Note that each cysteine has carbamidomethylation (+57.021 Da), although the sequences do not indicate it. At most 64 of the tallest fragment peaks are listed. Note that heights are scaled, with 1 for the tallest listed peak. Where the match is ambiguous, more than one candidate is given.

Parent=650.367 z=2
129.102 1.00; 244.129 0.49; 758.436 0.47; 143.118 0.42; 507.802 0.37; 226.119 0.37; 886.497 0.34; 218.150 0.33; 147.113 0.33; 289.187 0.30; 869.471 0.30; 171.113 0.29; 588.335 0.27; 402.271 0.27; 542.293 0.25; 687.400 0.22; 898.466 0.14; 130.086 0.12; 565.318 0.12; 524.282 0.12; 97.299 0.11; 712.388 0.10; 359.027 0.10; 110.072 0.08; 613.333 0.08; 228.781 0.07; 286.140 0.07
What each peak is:
| m/z | ion |
|---|---|
| 129.102 | y1-H2O |
| 130.086 | y1-NH3 |
| 143.118 | a2 |
| 147.113 | y1 |
| 171.113 | b2 |
| 218.150 | y2 |
| 244.129 | internal DK |
| 286.140 | b3 |
| 289.187 | y3 |
| 402.271 | y4 |
| 507.802 | y10^2+ |
| 524.282 | b5-H2O |
| 542.293 | b5 |
| 565.318 | y11^2+ |
| 588.335 | y6 |
| 613.333 | b6 |
| 687.400 | y7 |
| 758.436 | y8 |
| 869.471 | y9-NH3 |
| 886.497 | y9 |
| 898.466 | b9 |
Possible identities: {"GIDKQAVGEIAAK": "99%"}
Modified residues: none; Elemental formula: C56H98N16O19; Intensity explained: 88%; Cleavages seen: 10 of 12; From protein: Large ribosomal subunit protein uL6 (rplF, B8H4E9); Protein's organism: Caulobacter vibrioides; Order not shown by the fragments: G1-I2, G8-E9

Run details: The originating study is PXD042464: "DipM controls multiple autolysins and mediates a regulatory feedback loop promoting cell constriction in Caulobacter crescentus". The sample originates from Caulobacter vibrioides. Sample conditions: strain: NA1000 derivative; material: cells; extract: anti-FLAG co-immunoprecipitation after formaldehyde crosslinking. Digestion protease: trypsin. Precursors were fragmented using HCD; instrument: Q Exactive Plus.